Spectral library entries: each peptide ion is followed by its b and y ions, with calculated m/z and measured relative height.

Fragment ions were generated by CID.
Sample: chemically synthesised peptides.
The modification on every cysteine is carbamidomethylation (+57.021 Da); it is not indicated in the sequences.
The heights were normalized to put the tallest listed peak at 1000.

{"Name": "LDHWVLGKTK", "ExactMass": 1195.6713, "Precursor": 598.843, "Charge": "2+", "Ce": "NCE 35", "data": [[229.118,15,"b2+"],[248.160,46,"y2+"],[323.218,15,"y6++"],[326.166,4,"b5++"],[366.177,129,"b3+"],[376.255,21,"y3+"],[411.219,16,"b7++"],[416.258,19,"y7++"],[433.277,126,"y4+"],[475.266,11,"b8++"],[484.787,1000,"y8++"],[525.790,87,"b9++"],[542.301,145,"y9++"],[546.361,197,"y5+"],[552.257,104,"b4+"],[645.429,247,"y6+"],[651.325,139,"b5+"],[764.409,129,"b6+"],[821.430,57,"b7+"],[831.509,283,"y7+"],[949.525,86,"b8+"],[968.568,30,"y8+"],[1050.573,65,"b9+"],[1083.595,5,"y9+"]]}

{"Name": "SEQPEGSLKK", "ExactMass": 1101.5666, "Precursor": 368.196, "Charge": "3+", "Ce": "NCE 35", "data": [[138.108,1,"y2++"],[147.113,44,"y1+"],[194.650,8,"y3++"],[217.082,593,"b2+"],[238.166,11,"y4++"],[266.676,122,"y5++"],[275.208,14,"y2+"],[331.198,33,"y6++"],[345.140,140,"b3+"],[379.724,942,"y7++"],[388.292,23,"y3+"],[442.193,31,"b4+"],[443.753,1000,"y8++"],[475.324,14,"y4+"],[508.275,114,"y9++"],[532.345,74,"y5+"],[571.236,22,"b5+"],[628.257,5,"b6+"],[661.388,10,"y6+"],[715.289,1,"b7+"],[758.441,10,"y7+"],[828.373,1,"b8+"],[886.499,1,"y8+"]]}

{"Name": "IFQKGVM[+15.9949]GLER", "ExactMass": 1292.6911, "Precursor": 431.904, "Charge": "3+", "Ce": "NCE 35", "data": [[175.119,26,"y1+"],[209.126,2,"y3++"],[237.637,2,"y4++"],[259.160,3,"b4++"],[261.160,192,"b2+"],[287.671,1,"b5++"],[304.162,18,"y2+"],[311.155,36,"y5++"],[337.205,13,"b6++"],[360.689,6,"y6++"],[389.200,45,"y7++"],[389.218,45,"b3+"],[410.723,116,"b7++"],[417.246,24,"y3+"],[439.234,3,"b8++"],[453.247,68,"y8++"],[474.267,70,"y4+"],[495.776,5,"b9++"],[517.277,1000,"y9++"],[517.313,1000,"b4+"],[560.297,37,"b10++"],[590.811,470,"y10++"],[621.302,16,"y5+"],[673.403,19,"b6+"],[720.371,2,"y6+"],[777.392,17,"y7+"],[820.439,1,"b7+"],[905.487,1,"y8+"]]}

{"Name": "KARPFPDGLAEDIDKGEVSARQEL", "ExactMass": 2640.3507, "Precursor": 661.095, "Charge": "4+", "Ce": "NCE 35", "data": [[200.792,24,"b5+++"],[227.150,22,"b4++"],[233.143,29,"b6+++"],[261.145,16,"y2+"],[271.485,11,"b7+++"],[273.156,10,"y4++"],[328.187,3,"b9+++"],[349.211,28,"b6++"],[352.190,29,"y6++"],[356.240,92,"b3+"],[372.872,25,"y10+++"],[389.203,24,"y3+"],[401.725,59,"y7++"],[406.724,170,"b7++"],[411.214,3,"y11+++"],[433.223,11,"b12+++"],[435.235,43,"b8++"],[448.909,10,"y12+++"],[453.293,21,"b4+"],[466.246,11,"y8++"],[470.917,87,"b13+++"],[487.251,24,"y13+++"],[491.777,419,"b9++"],[527.296,317,"b10++"],[530.265,107,"y14+++"],[545.304,135,"y4+"],[551.958,30,"b15+++"],[558.804,151,"y10++"],[591.639,219,"y16+++"],[591.817,219,"b11++"],[600.362,190,"b5+"],[610.646,129,"y17+++"],[613.979,129,"b17+++"],[616.318,212,"y11++"],[616.341,212,"y5+"],[647.002,215,"b18+++"],[648.988,265,"y18+++"],[649.330,265,"b12++"],[672.859,150,"y12++"],[681.339,60,"y19+++"],[697.414,25,"b6+"],[699.692,23,"b20+++"],[703.373,458,"y6+"],[705.872,106,"b13++"],[730.362,625,"y20+++"],[730.373,625,"y13++"],[751.726,60,"b21+++"],[762.713,41,"y21+++"],[763.386,264,"b14++"],[794.894,893,"y14++"],[802.442,195,"y7+"],[812.441,159,"b7+"],[814.747,80,"y22+++"],[827.433,121,"b15++"],[830.413,1000,"y15++"],[837.426,265,"b23+++"],[838.426,426,"y23+++"],[869.463,162,"b8+"],[886.955,76,"y16++"],[915.466,308,"y17++"],[920.465,199,"b17++"],[931.484,61,"y8+"],[970.000,36,"b18++"],[972.979,62,"y18++"],[982.547,88,"b9+"],[988.506,183,"y9+"],[1013.516,13,"b19++"],[1021.505,51,"y19++"],[1049.034,3,"b20++"],[1053.584,51,"b10+"],[1116.601,33,"y10+"],[1143.566,5,"y21++"],[1182.627,13,"b11+"],[1221.617,3,"y22++"],[1231.628,6,"y11+"],[1255.635,1,"b23++"],[1297.654,2,"b12+"],[1344.712,2,"y12+"],[1459.739,5,"y13+"],[1525.765,1,"b14+"]]}

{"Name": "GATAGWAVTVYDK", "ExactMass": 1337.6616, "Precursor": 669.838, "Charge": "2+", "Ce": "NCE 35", "data": [[230.114,50,"b3+"],[262.140,129,"y2+"],[301.151,84,"b4+"],[358.172,130,"b5+"],[398.216,11,"y7++"],[425.203,596,"y3+"],[491.256,9,"y8++"],[519.766,11,"y9++"],[524.271,357,"y4+"],[544.251,341,"b6+"],[555.285,22,"y10++"],[605.809,401,"y11++"],[615.289,353,"b7+"],[625.319,797,"y5+"],[641.327,254,"y12++"],[714.357,399,"b8+"],[724.388,598,"y6+"],[795.425,1000,"y7+"],[815.405,197,"b9+"],[914.473,238,"b10+"],[981.504,623,"y8+"],[1038.526,934,"y9+"],[1077.536,156,"b11+"],[1109.563,189,"y10+"],[1192.563,100,"b12+"],[1210.610,26,"y11+"]]}

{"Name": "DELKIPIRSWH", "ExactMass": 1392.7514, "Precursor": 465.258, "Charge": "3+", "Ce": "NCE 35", "data": [[156.077,258,"y1+"],[171.582,5,"y2++"],[215.098,23,"y3++"],[243.632,50,"b4++"],[245.077,665,"b2+"],[293.148,12,"y4++"],[300.174,8,"b5++"],[342.156,28,"y2+"],[348.700,12,"b6++"],[349.690,17,"y5++"],[358.161,116,"b3+"],[429.188,77,"y3+"],[483.293,33,"b8++"],[486.256,42,"b4+"],[526.809,79,"b9++"],[575.348,927,"y9++"],[585.289,91,"y4+"],[599.340,110,"b5+"],[619.848,200,"b10++"],[696.393,14,"b6+"],[698.373,61,"y5+"],[795.426,1000,"y6+"],[809.477,5,"b7+"],[908.510,165,"y7+"],[965.578,3,"b8+"],[1036.605,1,"y8+"],[1052.610,1,"b9+"],[1238.689,1,"b10+"]]}

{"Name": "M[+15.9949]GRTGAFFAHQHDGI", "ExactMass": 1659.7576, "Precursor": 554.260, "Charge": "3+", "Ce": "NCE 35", "data": [[181.086,11,"b3++"],[189.123,40,"y2+"],[205.064,7,"b2+"],[221.108,19,"y4++"],[260.121,5,"b5++"],[285.138,16,"y5++"],[295.639,31,"b6++"],[304.150,79,"y3+"],[353.667,130,"y6++"],[361.165,26,"b3+"],[369.174,115,"b7++"],[389.186,103,"y7++"],[441.209,226,"y4+"],[442.708,156,"b8++"],[462.720,138,"y8++"],[478.226,149,"b9++"],[519.234,134,"b5+"],[536.254,1000,"y9++"],[546.756,125,"b10++"],[569.268,48,"y5+"],[571.773,33,"y10++"],[590.271,252,"b6+"],[600.283,27,"y11++"],[650.807,13,"y12++"],[679.315,654,"b12++"],[706.327,242,"y6+"],[736.828,300,"b13++"],[737.340,628,"b7+"],[757.368,60,"y14++"],[765.339,224,"b14++"],[777.364,171,"y7+"],[884.408,123,"b8+"],[924.432,58,"y8+"],[955.445,179,"b9+"],[1071.501,2,"y9+"],[1092.504,18,"b10+"],[1220.563,9,"b11+"]]}

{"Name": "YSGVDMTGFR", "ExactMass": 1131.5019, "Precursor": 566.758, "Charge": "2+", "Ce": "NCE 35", "data": [[175.119,93,"y1+"],[251.103,206,"b2+"],[306.152,5,"y5++"],[308.124,75,"b3+"],[322.187,58,"y2+"],[363.666,13,"y6++"],[379.209,539,"y3+"],[407.193,203,"b4+"],[413.200,28,"y7++"],[441.711,89,"y8++"],[480.257,344,"y4+"],[485.227,112,"y9++"],[522.219,411,"b5+"],[611.297,543,"y5+"],[653.260,93,"b6+"],[726.324,1000,"y6+"],[754.308,86,"b7+"],[811.329,41,"b8+"],[825.392,135,"y7+"],[882.414,830,"y8+"],[958.398,79,"b9+"],[969.446,139,"y9+"]]}

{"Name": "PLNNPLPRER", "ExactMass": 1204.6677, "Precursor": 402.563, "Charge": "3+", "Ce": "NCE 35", "data": [[175.119,24,"y1+"],[211.144,83,"b2+"],[230.635,1,"y3++"],[279.161,15,"y4++"],[304.162,4,"y2+"],[325.187,29,"b3+"],[335.703,2,"y5++"],[384.230,143,"y6++"],[439.230,42,"b4+"],[441.251,100,"y7++"],[451.764,2,"b8++"],[460.263,1,"y3+"],[498.273,1000,"y8++"],[516.285,33,"b9++"],[536.283,11,"b5+"],[554.815,737,"y9++"],[557.315,38,"y4+"],[649.367,3,"b6+"],[670.399,1,"y5+"],[767.452,5,"y6+"]]}

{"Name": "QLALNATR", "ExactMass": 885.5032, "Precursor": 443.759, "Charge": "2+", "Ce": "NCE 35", "data": [[175.119,132,"y1+"],[231.127,13,"y4++"],[242.150,167,"b2+"],[276.167,254,"y2+"],[287.669,52,"y5++"],[313.187,252,"b3+"],[323.188,194,"y6++"],[347.204,513,"y3+"],[379.730,12,"y7++"],[426.271,276,"b4+"],[461.247,1000,"y4+"],[540.314,16,"b5+"],[574.331,384,"y5+"],[611.351,8,"b6+"],[645.368,434,"y6+"],[712.399,20,"b7+"],[758.452,26,"y7+"]]}

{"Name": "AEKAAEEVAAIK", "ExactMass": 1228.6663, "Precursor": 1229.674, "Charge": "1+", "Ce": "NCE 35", "data": [[400.219,10,"b4+"],[402.271,8,"y4+"],[471.256,39,"b5+"],[501.340,35,"y5+"],[600.299,57,"b6+"],[630.382,43,"y6+"],[729.341,69,"b7+"],[759.425,27,"y7+"],[828.410,189,"b8+"],[830.462,46,"y8+"],[899.447,215,"b9+"],[901.499,60,"y9+"],[970.484,572,"b10+"],[1029.594,131,"y10+"],[1083.568,1000,"b11+"],[1158.636,2,"y11+"]]}

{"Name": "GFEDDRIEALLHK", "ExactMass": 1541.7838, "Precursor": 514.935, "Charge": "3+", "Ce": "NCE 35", "data": [[147.113,2,"y1+"],[199.132,7,"y3++"],[205.097,116,"b2+"],[255.674,3,"y4++"],[284.172,13,"y2+"],[291.192,14,"y5++"],[334.140,13,"b3+"],[355.713,6,"y6++"],[360.651,10,"b6++"],[397.256,31,"y3+"],[412.255,11,"y7++"],[417.193,18,"b7++"],[449.167,14,"b4+"],[481.714,26,"b8++"],[490.306,43,"y8++"],[510.340,7,"y4+"],[547.819,113,"y9++"],[564.194,7,"b5+"],[573.775,12,"b10++"],[581.377,63,"y5+"],[605.333,306,"y10++"],[630.317,4,"b11++"],[669.854,1000,"y11++"],[698.846,36,"b12++"],[710.420,34,"y6+"],[720.295,13,"b6+"],[743.388,5,"y12++"],[823.504,4,"y7+"],[833.379,11,"b7+"],[962.421,8,"b8+"],[979.605,1,"y8+"],[1033.458,8,"b9+"],[1146.543,3,"b10+"],[1259.627,2,"b11+"]]}

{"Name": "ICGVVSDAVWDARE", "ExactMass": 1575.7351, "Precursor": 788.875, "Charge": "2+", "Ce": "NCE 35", "data": [[274.122,118,"b2+"],[304.162,58,"y2+"],[331.143,103,"b3+"],[375.199,222,"y3+"],[423.709,3,"y7++"],[430.212,230,"b4+"],[481.222,10,"y8++"],[490.226,288,"y4+"],[529.280,254,"b5+"],[574.273,7,"y10++"],[616.312,38,"b6+"],[652.318,18,"y12++"],[676.305,784,"y5+"],[715.348,431,"b13++"],[731.339,132,"b7+"],[732.333,208,"y13++"],[775.373,222,"y6+"],[802.376,86,"b8+"],[846.410,209,"y7+"],[901.445,412,"b9+"],[961.437,251,"y8+"],[1048.469,1000,"y9+"],[1087.524,230,"b10+"],[1147.538,990,"y10+"],[1202.551,149,"b11+"],[1246.606,54,"y11+"],[1273.588,84,"b12+"],[1303.628,420,"y12+"],[1429.689,5,"b13+"],[1463.658,8,"y13+"]]}